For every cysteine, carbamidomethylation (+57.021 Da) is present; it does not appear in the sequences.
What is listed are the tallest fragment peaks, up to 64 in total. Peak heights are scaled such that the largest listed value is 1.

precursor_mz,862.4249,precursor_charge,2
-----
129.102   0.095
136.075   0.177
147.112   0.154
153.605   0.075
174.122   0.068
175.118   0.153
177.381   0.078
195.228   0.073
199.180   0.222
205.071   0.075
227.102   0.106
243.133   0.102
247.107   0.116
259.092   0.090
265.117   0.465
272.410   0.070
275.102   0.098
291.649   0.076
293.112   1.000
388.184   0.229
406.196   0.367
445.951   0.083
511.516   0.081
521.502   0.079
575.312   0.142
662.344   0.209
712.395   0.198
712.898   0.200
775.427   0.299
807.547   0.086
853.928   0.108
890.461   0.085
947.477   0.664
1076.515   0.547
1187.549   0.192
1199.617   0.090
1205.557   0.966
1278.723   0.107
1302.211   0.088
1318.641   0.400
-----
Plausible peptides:
1) EYLIEEGDLSSEAIR (confidence 99%)
Molecular formula: C74H118N18O29 | Calculated mass: 1722.8312 Da | Error: +2.3 ppm | Share of listed intensity explained: 73% | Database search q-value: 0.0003 | Order taken from the database: E1-Y2, S11-I14
Ion assignments: 175.118 y1, 575.312 y5, 662.344 y6, 775.427 y7, 890.461 y8, 947.477 y9, 1076.515 y10, 1205.557 y11, 1318.641 y12, 293.112 b2, 406.196 b3, 1187.549 y11-18, 275.102 b2-18, 388.184 b3-18, 265.117 a2, 243.133 int. IE, 259.092 int. EE, 136.075 immonium Y

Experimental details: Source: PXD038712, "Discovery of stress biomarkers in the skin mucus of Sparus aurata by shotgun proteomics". The sample is from Sparus aurata. Conditions of this sample: material: skin mucus; treatment: hypoxia. The protease here was trypsin. Instrument | Q Exactive.